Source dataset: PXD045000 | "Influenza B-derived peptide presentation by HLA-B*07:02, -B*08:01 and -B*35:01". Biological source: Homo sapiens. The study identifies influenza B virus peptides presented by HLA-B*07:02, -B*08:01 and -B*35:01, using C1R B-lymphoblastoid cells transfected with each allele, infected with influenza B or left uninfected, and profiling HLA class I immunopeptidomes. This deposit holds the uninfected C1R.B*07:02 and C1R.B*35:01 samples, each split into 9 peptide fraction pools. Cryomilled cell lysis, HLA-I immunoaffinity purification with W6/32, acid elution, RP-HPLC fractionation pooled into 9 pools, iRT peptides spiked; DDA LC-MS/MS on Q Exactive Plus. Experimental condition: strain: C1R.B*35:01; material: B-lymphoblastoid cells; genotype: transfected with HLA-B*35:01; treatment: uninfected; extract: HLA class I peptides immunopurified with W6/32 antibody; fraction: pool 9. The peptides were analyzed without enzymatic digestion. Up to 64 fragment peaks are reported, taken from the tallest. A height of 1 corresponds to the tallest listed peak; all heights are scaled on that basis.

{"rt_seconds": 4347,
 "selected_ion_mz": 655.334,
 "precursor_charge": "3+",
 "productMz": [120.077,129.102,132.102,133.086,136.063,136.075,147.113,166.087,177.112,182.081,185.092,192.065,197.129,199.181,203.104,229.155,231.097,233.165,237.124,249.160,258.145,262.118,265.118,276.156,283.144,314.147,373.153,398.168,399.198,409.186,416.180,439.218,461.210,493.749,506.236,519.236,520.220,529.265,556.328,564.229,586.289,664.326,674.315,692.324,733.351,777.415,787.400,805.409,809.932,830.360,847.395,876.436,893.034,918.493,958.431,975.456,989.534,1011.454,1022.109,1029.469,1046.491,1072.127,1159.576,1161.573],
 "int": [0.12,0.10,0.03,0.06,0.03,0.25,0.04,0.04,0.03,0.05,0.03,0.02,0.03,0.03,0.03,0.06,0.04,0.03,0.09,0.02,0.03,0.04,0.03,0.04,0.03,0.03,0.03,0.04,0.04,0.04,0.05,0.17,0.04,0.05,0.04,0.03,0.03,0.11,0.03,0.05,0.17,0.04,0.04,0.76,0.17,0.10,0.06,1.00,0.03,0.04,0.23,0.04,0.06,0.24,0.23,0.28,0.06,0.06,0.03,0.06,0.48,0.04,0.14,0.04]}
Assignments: 147.11 = y_1+, 276.16 = y_2+, 439.22 = y_3+, 586.29 = y_4+, 733.35 = y_5+, 847.40 = y_6+, 975.46 = y_7+, 1046.49 = y_8+, 1159.58 = y_9+, 416.18 = b_4+, 529.27 = b_5+, 692.32 = b_6+, 805.41 = b_7+, 918.49 = b_8+, 989.53 = b_9+, 129.10 = y_1-H2O+, 258.15 = y_2-H2O+, 958.43 = y_7-NH3+, 1029.47 = y_8-NH3+, 283.14 = b_3-H2O+, 398.17 = b_4-H2O+, 674.32 = b_6-H2O+, 787.40 = b_7-H2O+, 664.33 = a_6+, 777.42 = a_7+, 262.12 = int NF, 314.15 = int AQN, 409.19 = int NFF, 136.08 = immonium Y
Rank 1: KDGDLYILAQNFFYEK
Assignment confidence: 99%
Chemical formula: C93H134N20O27; Share of listed intensity explained: 78%; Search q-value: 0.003; Neutral mass: 1962.980 Da; Stretches of unproven order: K1-D4